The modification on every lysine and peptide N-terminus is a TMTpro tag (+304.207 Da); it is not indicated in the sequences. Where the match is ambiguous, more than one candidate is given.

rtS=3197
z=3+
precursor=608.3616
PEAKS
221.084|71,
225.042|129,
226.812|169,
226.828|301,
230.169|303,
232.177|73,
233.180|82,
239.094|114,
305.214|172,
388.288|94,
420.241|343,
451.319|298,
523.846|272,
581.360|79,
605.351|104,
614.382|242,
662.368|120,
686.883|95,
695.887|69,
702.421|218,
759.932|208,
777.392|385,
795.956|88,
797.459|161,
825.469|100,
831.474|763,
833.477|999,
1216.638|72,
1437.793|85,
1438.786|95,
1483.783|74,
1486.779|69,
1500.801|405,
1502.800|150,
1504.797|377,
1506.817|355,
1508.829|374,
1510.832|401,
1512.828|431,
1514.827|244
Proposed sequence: DLEDKYK
Probability correct: 99%
Calculated monoisotopic mass: 1822.0658 Da | Precursor error: -1.6 ppm | Cleavages seen: 5 of 6 | Protein's organism: Bdellovibrio bacteriovorus | Neutral mass: 1822.063 Da | Order not fixed by the main ion series: L2-E3
Assigned peaks: 305.214 [tag ion], 420.241 [b1], 451.319 [y1], 523.846 [y3++], 581.360 [y4++], 605.351 [b5++], 614.382 [y2], 662.368 [b3], 686.883 [b6++], 702.421 [y6++], 777.392 [b4]

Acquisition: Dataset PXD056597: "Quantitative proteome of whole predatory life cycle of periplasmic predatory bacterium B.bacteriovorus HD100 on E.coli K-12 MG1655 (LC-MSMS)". organism=Bdellovibrio bacteriovorus HD100. Sample details: strain: HD100 and K-12 MG1655; material: cell pellet; genotype: wild type; medium: Ca/HEPES buffer. The proteins had been digested by trypsin. The spectra were recorded on Orbitrap Fusion Lumos.